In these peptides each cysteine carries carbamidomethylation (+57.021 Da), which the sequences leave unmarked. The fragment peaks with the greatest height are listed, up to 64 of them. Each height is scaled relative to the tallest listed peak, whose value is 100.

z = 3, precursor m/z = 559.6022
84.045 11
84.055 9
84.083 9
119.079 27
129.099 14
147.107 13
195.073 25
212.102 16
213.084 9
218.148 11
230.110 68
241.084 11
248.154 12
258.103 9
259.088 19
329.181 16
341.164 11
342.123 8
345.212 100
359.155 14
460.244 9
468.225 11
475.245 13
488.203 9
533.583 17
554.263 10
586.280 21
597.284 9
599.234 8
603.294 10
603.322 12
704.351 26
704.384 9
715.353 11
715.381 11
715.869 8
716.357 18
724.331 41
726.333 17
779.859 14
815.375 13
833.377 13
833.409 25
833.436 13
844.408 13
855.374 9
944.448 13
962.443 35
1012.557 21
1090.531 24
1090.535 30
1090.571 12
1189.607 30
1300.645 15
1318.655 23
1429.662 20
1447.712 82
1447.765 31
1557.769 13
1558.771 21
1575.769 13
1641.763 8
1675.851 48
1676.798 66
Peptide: EQESIKEETQEQAK
Confidence in the match: 0.99
Monoisotopic mass: 1675.7901 Da | Precursor error: -3.2 ppm | Cleavages seen: 8 of 13 | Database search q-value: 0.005 | Protein: Poly E-rich protein (HG562_01865, A0AAE7P663) | Observed mass: 1675.785 Da | Order not shown by the fragments: E1-Q2, E3-I5, E11-Q12, A13-K14
Assignments:
84.045 11 Imm-E-H2O
84.055 9 ?
84.083 9 ?
119.079 27 ?
129.099 14 ?
147.107 13 ?
195.073 25 ?
212.102 16 ?
213.084 9 ?
218.148 11 y2+
230.110 68 a2+
241.084 11 b2-NH3+
248.154 12 ?
258.103 9 b2+
259.088 19 ?
329.181 16 y3-NH3+
341.164 11 ?
342.123 8 ?
345.212 100 ?
359.155 14 a3+
460.244 9 ?
468.225 11 ?
475.245 13 y4+
488.203 9 ?
533.583 17 ?
554.263 10 ?
586.280 21 y5-NH3+
597.284 9 ?
599.234 8 ?
603.294 10 y5+
603.322 12 ?
704.351 26 y6+
704.384 9 ?
715.353 11 b6+
715.381 11 ?
715.869 8 ?
716.357 18 ?
724.331 41 ?
726.333 17 ?
779.859 14 ?
815.375 13 y7-H2O+
833.377 13 ?
833.409 25 y7+
833.436 13 ?
844.408 13 b7+
855.374 9 ?
944.448 13 y8-H2O+
962.443 35 y8+
1012.557 21 ?
1090.531 24 ?
1090.535 30 y9+
1090.571 12 ?
1189.607 30 ?
1300.645 15 ?
1318.655 23 ?
1429.662 20 ?
1447.712 82 ?
1447.765 31 ?
1557.769 13 ?
1558.771 21 ?
1575.769 13 ?
1641.763 8 ?
1675.851 48 ?
1676.798 66 ?

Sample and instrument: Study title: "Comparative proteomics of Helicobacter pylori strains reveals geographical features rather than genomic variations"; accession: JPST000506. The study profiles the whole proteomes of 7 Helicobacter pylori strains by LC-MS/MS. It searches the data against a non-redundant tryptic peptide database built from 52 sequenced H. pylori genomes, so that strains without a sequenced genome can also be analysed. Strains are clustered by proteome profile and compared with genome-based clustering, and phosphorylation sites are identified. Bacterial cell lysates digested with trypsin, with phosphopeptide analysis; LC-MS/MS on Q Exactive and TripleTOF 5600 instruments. The protease used was trypsin.